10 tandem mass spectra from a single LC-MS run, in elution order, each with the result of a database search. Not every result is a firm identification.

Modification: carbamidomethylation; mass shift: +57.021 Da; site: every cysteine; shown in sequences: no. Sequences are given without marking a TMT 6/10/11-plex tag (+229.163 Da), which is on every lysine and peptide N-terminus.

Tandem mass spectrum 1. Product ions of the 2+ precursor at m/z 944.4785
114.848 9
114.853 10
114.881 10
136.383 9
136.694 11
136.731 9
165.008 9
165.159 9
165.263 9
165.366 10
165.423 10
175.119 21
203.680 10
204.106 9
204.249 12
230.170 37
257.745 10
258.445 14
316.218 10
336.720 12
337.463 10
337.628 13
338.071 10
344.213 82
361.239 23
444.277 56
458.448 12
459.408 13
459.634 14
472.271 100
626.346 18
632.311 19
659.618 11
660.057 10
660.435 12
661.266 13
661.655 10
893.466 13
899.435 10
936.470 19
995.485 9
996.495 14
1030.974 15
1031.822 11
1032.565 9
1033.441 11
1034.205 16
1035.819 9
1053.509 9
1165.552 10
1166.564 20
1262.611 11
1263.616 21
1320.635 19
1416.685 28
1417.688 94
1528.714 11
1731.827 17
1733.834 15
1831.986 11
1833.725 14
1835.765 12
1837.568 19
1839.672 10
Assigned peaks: y1 (175.119); y11 (995.485); y13 (1165.552); y14 (1262.611); y16 (1416.685); b1 (344.213); b2 (472.271); b4 (626.346); b7 (893.466); a1 (316.218); a2 (444.277); intact tag (230.170)
Best match: NQPGPP(ox)GPP(ox)GPP(ox)GSAGAR
Certainty: very low, 30%
Not ruled out: other (moderate, 70%)

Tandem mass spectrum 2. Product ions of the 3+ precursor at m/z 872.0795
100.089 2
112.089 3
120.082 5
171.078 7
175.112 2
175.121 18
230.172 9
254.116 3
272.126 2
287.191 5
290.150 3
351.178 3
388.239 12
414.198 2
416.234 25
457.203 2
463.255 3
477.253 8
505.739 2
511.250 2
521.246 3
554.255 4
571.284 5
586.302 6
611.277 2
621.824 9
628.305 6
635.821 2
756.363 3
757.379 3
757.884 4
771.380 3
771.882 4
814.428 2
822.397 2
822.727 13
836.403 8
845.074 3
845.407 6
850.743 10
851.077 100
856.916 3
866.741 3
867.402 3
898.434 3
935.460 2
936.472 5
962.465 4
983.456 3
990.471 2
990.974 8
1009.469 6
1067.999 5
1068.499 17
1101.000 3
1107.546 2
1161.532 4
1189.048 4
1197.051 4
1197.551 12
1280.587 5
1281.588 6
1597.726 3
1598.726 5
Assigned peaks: y1 (175.121); y5 (571.284); y6 (628.305); y7 (756.363); b1 (287.191); b2 (416.234); b4 (586.302); b8 2+ (477.253); b11 2+ (635.821); b14 2+ (771.380); y4-NH3 (457.203); y5-NH3 (554.255); y6-NH3 (611.277); y10-CH4SO (1009.469); y13-CH4SO (1280.587); y16-CH4SO (1597.726); b8-NH3 (936.472); a2 (388.239); p-CH4SO 3+ (850.743); int(P(ox)GT-H2O) (254.116); int(P(ox)GT) (272.126); imm F (120.082); intact tag (230.172); b14 2+ M+1 (771.882); y13-CH4SO M+1 (1281.588); y16-CH4SO M+1 (1598.726)
Best match: GEP(ox)GPGGRP(ox)GFP(ox)GTP(ox)GM(ox)QGPP(ox)GER
Certainty: very low, 35%
Not ruled out: other (moderate, 65%)

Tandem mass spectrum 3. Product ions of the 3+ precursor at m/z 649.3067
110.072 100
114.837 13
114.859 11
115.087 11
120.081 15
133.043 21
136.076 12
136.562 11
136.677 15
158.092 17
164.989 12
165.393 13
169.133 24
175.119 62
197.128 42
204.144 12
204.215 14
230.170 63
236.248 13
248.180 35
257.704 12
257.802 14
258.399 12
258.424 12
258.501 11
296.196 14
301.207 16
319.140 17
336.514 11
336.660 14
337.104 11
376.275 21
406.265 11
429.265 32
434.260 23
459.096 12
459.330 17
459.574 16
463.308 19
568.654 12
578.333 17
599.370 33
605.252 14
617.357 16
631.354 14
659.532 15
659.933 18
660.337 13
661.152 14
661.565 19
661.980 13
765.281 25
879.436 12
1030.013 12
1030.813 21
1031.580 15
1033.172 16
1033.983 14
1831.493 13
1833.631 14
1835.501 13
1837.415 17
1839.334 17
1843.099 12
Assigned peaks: y1 (175.119); y5 (605.252); y6 (765.281); b1 (301.207); b2 (429.265); b4 (599.370); y1-NH3 (158.092); imm H (110.072); imm C(cam) (133.043); intact tag (230.170)
Best match: AQLGISEDHCEGEDR at M+1
Certainty: moderate, 65%
Not ruled out: other (very low, 35%)

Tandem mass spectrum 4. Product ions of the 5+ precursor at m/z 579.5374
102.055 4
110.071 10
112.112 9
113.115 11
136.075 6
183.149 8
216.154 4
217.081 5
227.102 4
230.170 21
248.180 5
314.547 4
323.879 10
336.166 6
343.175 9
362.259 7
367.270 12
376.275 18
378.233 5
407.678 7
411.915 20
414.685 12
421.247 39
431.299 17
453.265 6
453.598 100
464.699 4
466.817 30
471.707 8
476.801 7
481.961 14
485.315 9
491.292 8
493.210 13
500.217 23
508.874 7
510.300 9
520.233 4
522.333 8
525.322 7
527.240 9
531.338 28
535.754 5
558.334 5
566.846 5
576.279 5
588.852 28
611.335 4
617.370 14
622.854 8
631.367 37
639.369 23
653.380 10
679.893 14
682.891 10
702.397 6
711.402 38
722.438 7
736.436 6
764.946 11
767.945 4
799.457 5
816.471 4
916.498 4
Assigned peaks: y1 (376.275); y2 2+ (367.270); y3 2+ (431.299); y4 2+ (466.817); y5 2+ (531.338); y6 2+ (588.852); y7 2+ (639.369); y8 2+ (682.891); y9 2+ (711.402); y10 2+ (767.945); y11 2+ (816.471); b4 2+ (485.315); b4 3+ (323.879); b5 2+ (566.846); b5 3+ (378.233); b6 2+ (631.367); b6 3+ (421.247); b7 2+ (679.893); b7 3+ (453.598); b8 2+ (736.436); b8 3+ (491.292); b9 2+ (764.946); b9 3+ (510.300); b12 2+ (916.498); b12 3+ (611.335); y5-H2O 2+ (522.333); y9-H2O 2+ (702.397); b4-NH3 2+ (476.801); b5-NH3 2+ (558.334); b6-NH3 2+ (622.854); b10-H2O 2+ (799.457); int(TD) (217.081); int(PE) (227.102); imm E (102.055); imm Y (136.075); intact tag (230.170)
Best match: RKPEYEPIGSTDEAQKK at M+1
Certainty: very high, 99%
Not ruled out: nothing close

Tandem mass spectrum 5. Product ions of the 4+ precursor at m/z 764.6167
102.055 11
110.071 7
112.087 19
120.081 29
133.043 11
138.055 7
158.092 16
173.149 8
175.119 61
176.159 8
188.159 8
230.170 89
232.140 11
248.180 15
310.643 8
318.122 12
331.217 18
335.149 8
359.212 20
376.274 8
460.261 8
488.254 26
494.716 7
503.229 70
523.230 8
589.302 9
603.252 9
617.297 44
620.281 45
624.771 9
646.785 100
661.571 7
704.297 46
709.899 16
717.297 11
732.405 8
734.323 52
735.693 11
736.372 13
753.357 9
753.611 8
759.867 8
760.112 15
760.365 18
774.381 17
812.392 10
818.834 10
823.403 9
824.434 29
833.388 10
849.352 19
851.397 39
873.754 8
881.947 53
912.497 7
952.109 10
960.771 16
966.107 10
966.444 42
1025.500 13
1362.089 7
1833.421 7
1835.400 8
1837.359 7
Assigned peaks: y1 (175.119); y2 (335.149); y4 (523.230); y5 (620.281); y5 2+ (310.643); y6 (734.323); y7 (849.352); y8 2+ (503.229); y11 2+ (646.785); y12 2+ (704.297); y14 2+ (818.834); b1 (359.212); b2 (488.254); b3 (617.297); b5 (851.397); b8 2+ (709.899); b10 2+ (824.434); b11 2+ (881.947); b14 2+ (1025.500); b16 3+ (774.381); b17 3+ (812.392); b19 3+ (873.754); y1-NH3 (158.092); y2-NH3 (318.122); y5-NH3 (603.252); y6-NH3 (717.297); y8-NH3 2+ (494.716); b5-H2O (833.388); a1 (331.217); a2 (460.261); a3 (589.302); a5 (823.403); p-H2O 4+ (759.867); p-NH3 4+ (760.112); int(PLKNDD) (912.497); imm E (102.055); imm R-NH3 (112.087); imm F (120.081); imm C(cam) (133.043); intact tag (230.170); p-NH3 4+ M+1 (760.365)
Best match: EEEFSPLKNDDTADRDNPSTCR at M+1
Certainty: very high, 99%
Not ruled out: nothing close

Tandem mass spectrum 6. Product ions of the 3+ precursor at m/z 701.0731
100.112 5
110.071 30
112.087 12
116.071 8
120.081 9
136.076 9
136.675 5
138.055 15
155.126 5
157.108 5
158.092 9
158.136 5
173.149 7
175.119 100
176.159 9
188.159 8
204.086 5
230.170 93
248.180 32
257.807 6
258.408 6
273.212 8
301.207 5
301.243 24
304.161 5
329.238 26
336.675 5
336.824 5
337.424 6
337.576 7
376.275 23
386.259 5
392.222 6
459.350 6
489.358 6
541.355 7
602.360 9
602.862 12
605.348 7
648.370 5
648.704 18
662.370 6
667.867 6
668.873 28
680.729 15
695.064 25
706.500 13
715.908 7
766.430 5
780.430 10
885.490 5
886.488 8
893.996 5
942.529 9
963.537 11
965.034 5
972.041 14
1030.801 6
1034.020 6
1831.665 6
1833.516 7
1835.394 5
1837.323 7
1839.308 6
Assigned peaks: y1 (175.119); y4 (541.355); b1 (329.238); b3 (605.348); b4 (662.370); b7 2+ (602.360); y1-H2O (157.108); y1-NH3 (158.092); a1 (301.243); imm R-NH3 (112.087); imm F (120.081); intact tag (230.170); b7 2+ M+1 (602.862)
Best match: VFEGSPKPEEPLRR at M+2
Certainty: high, 85%
Not ruled out: other (very low, 15%)

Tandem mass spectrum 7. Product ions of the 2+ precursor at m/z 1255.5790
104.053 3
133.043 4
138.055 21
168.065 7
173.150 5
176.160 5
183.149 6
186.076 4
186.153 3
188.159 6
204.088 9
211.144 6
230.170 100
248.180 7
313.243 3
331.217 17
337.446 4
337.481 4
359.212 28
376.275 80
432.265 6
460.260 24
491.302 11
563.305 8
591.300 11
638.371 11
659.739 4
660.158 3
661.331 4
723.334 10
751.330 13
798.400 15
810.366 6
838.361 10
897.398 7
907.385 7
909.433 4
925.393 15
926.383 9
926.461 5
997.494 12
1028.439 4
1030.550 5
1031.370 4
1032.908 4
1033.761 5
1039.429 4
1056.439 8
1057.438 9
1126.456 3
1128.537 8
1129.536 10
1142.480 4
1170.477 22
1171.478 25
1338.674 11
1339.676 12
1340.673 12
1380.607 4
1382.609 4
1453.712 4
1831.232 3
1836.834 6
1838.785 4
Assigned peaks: y1 (376.275); y2 (491.302); y3 (638.371); y4 (798.400); y5 (926.461); y6 (997.494); y7 (1128.537); y9 (1338.674); b1 (359.212); b2 (460.260); b3 (591.300); b4 (751.330); b5 (838.361); b6 (925.393); b7 (1056.439); b8 (1170.477); b10 (1380.607); y5-NH3 (909.433); y9-NH3 2+ (661.331); b6-H2O (907.385); a1 (331.217); a2 (432.265); a3 (563.305); a4 (723.334); a5 (810.366); a6 (897.398); a7 (1028.439); a8 (1142.480); int(PI-CO) (183.149); int(PI) (211.144); imm M (104.053); imm C(cam) (133.043); intact tag (230.170); b7 M+1 (1057.438); y7 M+1 (1129.536); b8 M+1 (1171.478); y9 M+1 (1339.676); y9 M+2 (1340.673)
Best match: ETMCSSMNPIMAQCFDK at M+2
Certainty: very high, 99%
Not ruled out: nothing close

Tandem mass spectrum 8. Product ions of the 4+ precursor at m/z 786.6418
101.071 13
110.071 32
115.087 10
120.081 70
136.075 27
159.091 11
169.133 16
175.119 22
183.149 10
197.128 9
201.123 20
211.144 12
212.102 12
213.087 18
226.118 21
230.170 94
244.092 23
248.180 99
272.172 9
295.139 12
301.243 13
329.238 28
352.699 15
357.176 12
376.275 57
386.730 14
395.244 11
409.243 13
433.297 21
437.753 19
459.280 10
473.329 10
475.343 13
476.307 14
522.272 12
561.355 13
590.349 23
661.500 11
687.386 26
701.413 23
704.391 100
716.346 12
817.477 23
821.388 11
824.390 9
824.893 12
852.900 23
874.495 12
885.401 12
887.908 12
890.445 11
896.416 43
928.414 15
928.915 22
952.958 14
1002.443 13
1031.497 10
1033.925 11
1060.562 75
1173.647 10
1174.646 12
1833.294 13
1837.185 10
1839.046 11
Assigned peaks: y1 (376.275); y2 (433.297); y3 (561.355); y15 2+ (928.414); b1 (329.238); b2 (476.307); b3 (590.349); b4 (704.391); b5 (817.477); b6 (874.495); b8 (1060.562); b9 (1173.647); y5-CH4SO (701.413); y15-CH4SO 2+ (896.416); a1 (301.243); int(GAD) (244.092); int(IGAD) (357.176); imm Q (101.071); imm F (120.081); intact tag (230.170); y15 2+ M+1 (928.915); b9 M+1 (1174.646)
Best match: VFNNIGADLLSGSESENREDGM(ox)QGK at M+2
Certainty: low, 60%
Not ruled out: VFNNIGADLLSGSESEN(deam)REDGM(ox)QGK at M+1 (low, 40%)
A deamidated peptide is hard to tell from a heavier isotope of the unmodified one.

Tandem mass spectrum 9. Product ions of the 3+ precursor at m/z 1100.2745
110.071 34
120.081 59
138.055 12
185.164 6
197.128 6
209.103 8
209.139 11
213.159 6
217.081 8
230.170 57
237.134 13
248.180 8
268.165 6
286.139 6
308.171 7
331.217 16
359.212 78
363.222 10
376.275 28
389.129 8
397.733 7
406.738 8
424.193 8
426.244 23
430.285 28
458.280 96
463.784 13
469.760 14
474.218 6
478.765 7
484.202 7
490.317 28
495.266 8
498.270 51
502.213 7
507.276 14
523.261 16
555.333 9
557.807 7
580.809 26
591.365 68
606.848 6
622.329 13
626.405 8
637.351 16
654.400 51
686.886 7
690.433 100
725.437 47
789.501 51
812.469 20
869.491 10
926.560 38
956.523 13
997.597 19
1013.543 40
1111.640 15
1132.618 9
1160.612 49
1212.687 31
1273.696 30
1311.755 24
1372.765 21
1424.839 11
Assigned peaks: y1 (376.275); y2 (490.317); y3 (591.365); y4 (690.433); y5 (789.501); y6 (926.560); y6 2+ (463.784); y7 (997.597); y8 (1111.640); y9 (1212.687); y9 2+ (606.848); y10 (1311.755); y11 (1424.839); b1 (359.212); b2 (458.280); b3 (555.333); b4 (654.400); b5 (725.437); b6 (812.469); b7 (869.491); b8 (956.523); b9 (1013.543); b10 (1160.612); b11 (1273.696); b12 (1372.765); a1 (331.217); a2 (430.285); a4 (626.405); a10 (1132.618); int(IV-CO) (185.164); int(VP) (197.128); int(AH) (209.103); int(HV-CO) (209.139); int(IV) (213.159); int(SE) (217.081); int(HV) (237.134); int(PVA) (268.165); int(DGL) (286.139); int(AHV) (308.171); int(SEDG) (389.129); int(TNAH) (424.193); imm H (110.071); imm F (120.081); intact tag (230.170)
Best match: EVPVASGSGFIVSEDGLIVTNAHVVTNK at M+1
Certainty: very high, 99%
Not ruled out: nothing close

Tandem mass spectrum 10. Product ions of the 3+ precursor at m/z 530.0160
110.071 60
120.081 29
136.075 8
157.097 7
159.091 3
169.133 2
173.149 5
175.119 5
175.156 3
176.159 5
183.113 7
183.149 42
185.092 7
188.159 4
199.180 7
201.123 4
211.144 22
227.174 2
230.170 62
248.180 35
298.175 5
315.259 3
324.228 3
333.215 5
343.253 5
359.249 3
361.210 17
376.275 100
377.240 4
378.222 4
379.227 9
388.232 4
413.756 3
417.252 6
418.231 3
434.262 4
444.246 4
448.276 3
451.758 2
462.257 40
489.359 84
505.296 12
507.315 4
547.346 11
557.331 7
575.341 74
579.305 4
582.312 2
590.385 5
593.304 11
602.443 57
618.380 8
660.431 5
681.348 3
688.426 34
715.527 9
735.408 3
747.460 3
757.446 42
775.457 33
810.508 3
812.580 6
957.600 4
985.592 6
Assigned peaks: y1 (376.275); y2 (489.359); y3 (602.443); y4 (715.527); y5 (812.580); b1 (361.210); b2 (462.257); b3 (575.341); b4 (688.426); b5 (775.457); b7 (985.592); y1-NH3 (359.249); b2-H2O (444.246); b3-H2O (557.331); b5-H2O (757.446); a1 (333.215); a2 (434.262); a3 (547.346); a4 (660.431); a5 (747.460); a7 (957.600); int(SP-CO) (157.097); int(IS-H2O) (183.113); int(PI-CO) (183.149); int(SP) (185.092); int(LI-CO) (199.180); int(IS) (201.123); int(PI) (211.144); int(LI) (227.174); int(ISP) (298.175); int(PII) (324.228); intact tag (230.170)
Best match: MTLISPIILK at M+1
Certainty: very high, 99%
Not ruled out: nothing close

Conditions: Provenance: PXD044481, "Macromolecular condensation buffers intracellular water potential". Organism of origin: Mus musculus. Proteins were cut into peptides with trypsin. The mass spectrometer used was Q Exactive, with HCD as the fragmentation method.